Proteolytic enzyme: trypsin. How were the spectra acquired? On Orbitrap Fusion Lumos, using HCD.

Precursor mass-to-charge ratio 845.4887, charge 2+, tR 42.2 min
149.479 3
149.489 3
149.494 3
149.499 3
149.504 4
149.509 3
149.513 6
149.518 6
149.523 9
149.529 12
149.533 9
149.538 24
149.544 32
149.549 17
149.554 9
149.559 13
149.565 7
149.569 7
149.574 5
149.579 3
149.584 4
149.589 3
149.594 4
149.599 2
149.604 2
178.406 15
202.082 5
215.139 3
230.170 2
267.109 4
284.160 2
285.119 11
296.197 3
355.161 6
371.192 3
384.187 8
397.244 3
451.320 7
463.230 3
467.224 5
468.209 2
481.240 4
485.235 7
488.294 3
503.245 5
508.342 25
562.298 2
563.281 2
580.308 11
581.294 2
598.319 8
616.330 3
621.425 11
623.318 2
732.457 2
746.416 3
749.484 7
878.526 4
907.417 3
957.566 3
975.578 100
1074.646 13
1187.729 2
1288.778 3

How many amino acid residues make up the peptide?
Length: 13 residues.

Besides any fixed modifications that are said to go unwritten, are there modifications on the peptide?
Yes, the peptide has a TMTpro tag on K13.

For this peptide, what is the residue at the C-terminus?
Lysine, symbol K.

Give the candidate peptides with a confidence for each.
NSTVTLVPEQIGK(tmtpro)
Certainty: 99%
Alternative assignments: none in contention

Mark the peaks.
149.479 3 none
149.489 3 none
149.494 3 none
149.499 3 none
149.504 4 none
149.509 3 none
149.513 6 none
149.518 6 none
149.523 9 none
149.529 12 none
149.533 9 none
149.538 24 none
149.544 32 none
149.549 17 none
149.554 9 none
149.559 13 none
149.565 7 none
149.569 7 none
149.574 5 none
149.579 3 none
149.584 4 none
149.589 3 none
149.594 4 none
149.599 2 none
149.604 2 none
178.406 15 none
202.082 5 b2
215.139 3 int(TL)
230.170 2 none
267.109 4 none
284.160 2 none
285.119 11 b3-H2O
296.197 3 none
355.161 6 int(PEQ)
371.192 3 int(EQI)
384.187 8 b4-H2O
397.244 3 none
451.320 7 y1
463.230 3 none
467.224 5 none
468.209 2 none
481.240 4 none
485.235 7 b5-H2O
488.294 3 y6++
503.245 5 b5
508.342 25 y2
562.298 2 none
563.281 2 none
580.308 11 none
581.294 2 none
598.319 8 b6-H2O
616.330 3 b6
621.425 11 y3
623.318 2 none
732.457 2 y4-NH3
746.416 3 none
749.484 7 y4
878.526 4 y5
907.417 3 none
957.566 3 y6-H2O
975.578 100 y6
1074.646 13 y7
1187.729 2 y8
1288.778 3 y9

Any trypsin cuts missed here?
It has none.